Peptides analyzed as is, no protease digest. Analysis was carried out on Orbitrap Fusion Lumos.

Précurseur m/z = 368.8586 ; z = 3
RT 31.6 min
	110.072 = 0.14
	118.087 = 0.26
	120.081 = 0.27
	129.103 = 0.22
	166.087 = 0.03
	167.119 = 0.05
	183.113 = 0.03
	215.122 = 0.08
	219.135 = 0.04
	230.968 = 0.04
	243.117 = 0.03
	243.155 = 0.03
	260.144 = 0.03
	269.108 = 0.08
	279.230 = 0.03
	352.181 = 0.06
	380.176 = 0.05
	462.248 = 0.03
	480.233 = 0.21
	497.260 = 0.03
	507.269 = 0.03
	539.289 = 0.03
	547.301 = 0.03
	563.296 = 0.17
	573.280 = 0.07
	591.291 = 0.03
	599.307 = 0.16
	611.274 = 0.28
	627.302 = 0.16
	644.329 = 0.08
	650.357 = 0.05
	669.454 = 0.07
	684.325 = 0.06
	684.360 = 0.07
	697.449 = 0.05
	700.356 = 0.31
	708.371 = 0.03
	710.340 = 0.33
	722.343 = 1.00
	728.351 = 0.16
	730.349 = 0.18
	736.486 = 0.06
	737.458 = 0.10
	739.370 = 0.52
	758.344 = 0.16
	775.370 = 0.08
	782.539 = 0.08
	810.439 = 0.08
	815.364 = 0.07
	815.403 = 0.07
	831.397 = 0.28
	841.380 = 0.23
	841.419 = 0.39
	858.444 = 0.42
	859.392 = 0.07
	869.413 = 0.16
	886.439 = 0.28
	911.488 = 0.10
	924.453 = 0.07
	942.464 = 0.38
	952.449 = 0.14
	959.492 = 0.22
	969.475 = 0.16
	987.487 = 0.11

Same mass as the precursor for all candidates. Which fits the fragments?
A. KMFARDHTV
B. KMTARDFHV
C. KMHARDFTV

It's C: KMHARDFTV.

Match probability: 99%
Assignments: y1 118.087; y2 219.135; y6 708.371; b2 260.144; b6 739.370; b7 886.439; b8 987.487; b2-NH3 243.117; b3-NH3 380.176; b6-NH3 722.343; b7-NH3 869.413; b8-H2O 969.475; a7 858.444; a8 959.492; internal-HARD 480.233; H immonium 110.072; F immonium 120.081